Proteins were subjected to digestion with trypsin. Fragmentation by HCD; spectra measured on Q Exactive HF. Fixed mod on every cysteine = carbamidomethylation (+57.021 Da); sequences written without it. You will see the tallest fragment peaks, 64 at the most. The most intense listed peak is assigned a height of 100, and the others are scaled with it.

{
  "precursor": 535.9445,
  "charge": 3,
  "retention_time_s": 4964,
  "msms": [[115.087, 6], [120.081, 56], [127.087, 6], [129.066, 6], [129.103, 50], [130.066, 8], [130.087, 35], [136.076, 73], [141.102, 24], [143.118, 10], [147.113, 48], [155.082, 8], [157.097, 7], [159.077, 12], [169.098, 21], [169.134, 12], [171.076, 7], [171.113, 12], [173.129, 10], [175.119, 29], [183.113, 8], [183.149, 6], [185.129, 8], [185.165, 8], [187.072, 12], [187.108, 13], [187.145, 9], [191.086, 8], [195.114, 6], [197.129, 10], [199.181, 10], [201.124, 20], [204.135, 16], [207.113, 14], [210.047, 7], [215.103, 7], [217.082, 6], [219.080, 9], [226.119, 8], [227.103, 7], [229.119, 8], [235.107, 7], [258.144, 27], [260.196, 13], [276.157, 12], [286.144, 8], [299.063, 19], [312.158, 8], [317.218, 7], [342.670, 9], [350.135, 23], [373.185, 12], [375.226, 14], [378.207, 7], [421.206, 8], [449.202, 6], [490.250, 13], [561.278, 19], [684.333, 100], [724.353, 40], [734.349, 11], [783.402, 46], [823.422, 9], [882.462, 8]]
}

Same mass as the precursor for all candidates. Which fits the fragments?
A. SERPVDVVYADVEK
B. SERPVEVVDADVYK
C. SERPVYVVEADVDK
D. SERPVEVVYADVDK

A fits best. How many b and y ions does each candidate match? 12 for A, 3 for B, 3 for C and 3 for D.

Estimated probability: 99%
Annotated peaks:
y1-H2O+	129.103
y2-NH3++	130.066
y1-NH3+	130.087
imm. Y	136.076
y1+	147.113
int AD-CO	159.077
int PV-CO	169.134
int AD	187.072
int VD-CO	187.108
int PV	197.129
int VE-CO	201.124
int YA-CO	207.113
int VD	215.103
b2+	217.082
int VE	229.119
int YA	235.107
y2-H2O+	258.144
y2+	276.157
int PVD	312.158
b6++	342.670
int YAD	350.135
b3+	373.185
y3+	375.226
int VYAD	449.202
y4+	490.250
b6+	684.333
y6+	724.353
b7+	783.402
y7+	823.422
b8+	882.462